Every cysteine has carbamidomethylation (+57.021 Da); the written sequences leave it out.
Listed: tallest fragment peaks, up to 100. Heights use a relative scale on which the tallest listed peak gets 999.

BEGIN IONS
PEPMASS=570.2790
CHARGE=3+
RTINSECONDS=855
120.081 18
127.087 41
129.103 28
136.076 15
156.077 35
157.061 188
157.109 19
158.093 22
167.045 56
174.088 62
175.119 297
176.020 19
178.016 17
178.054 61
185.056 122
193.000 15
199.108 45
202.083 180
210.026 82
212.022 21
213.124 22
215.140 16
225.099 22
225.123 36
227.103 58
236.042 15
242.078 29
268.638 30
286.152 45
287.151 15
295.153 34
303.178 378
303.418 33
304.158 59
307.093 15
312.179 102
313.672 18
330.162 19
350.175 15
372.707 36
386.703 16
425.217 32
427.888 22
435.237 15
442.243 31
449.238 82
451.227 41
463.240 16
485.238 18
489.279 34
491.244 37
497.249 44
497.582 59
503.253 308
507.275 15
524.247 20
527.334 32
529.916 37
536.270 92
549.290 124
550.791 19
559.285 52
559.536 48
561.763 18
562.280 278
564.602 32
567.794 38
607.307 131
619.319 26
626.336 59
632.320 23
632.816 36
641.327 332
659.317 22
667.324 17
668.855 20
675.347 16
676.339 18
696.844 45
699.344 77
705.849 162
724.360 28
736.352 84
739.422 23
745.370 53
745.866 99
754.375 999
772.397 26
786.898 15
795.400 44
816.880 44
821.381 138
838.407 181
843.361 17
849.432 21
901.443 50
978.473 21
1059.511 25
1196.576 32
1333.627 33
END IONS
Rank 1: SNPEFRELEASHHR
Est. probability: 99%
Not ruled out: none in contention
Mods: none
Mass error: +4.3 ppm
Share of listed intensity explained: 57%
Cleavages seen: 12 of 13
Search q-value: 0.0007
Source protein: DUF465 domain-containing protein (NITINOP_2798, A0A0S4KX20)
Position in protein: 14-27
Taxon: Candidatus Nitrospira
Measured neutral mass: 1707.815 Da
Order not shown by the fragments: S1-N2
Peak labels:
m/z 120.081: immonium F
m/z 157.109: y1-H2O
m/z 158.093: y1-NH3
m/z 174.088: a2
m/z 175.119: y1
m/z 185.056: b2-NH3
m/z 199.108: int PE-CO
m/z 202.083: b2
m/z 225.099: int SH
m/z 225.123: y3++
m/z 227.103: int PE
m/z 268.638: y4++
m/z 286.152: int RE
m/z 295.153: y2-NH3
m/z 304.158: y5++
m/z 312.179: y2
m/z 425.217: y7++
m/z 449.238: y3
m/z 503.253: y12+++
m/z 536.270: y4
m/z 559.285: y9-NH3++
m/z 564.602: precursor-NH3+++
m/z 567.794: y9++
m/z 607.307: y5
m/z 632.320: y10-H2O++
m/z 632.816: y10-NH3++
m/z 641.327: y10++
m/z 659.317: int PEFRE
m/z 696.844: y11-H2O++
m/z 705.849: y11++
m/z 736.352: y6
m/z 745.370: y12-H2O++
m/z 745.866: y12-NH3++
m/z 754.375: y12++
m/z 772.397: int PEFREL
m/z 843.361: b7-NH3
m/z 849.432: y7
m/z 978.473: y8

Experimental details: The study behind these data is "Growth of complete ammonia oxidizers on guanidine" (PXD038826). Taxonomy: Candidatus Nitrospira inopinata. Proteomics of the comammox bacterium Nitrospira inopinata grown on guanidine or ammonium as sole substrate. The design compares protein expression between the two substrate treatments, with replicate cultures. Proteolysis was carried out with trypsin. Acquired on Q Exactive HF with HCD.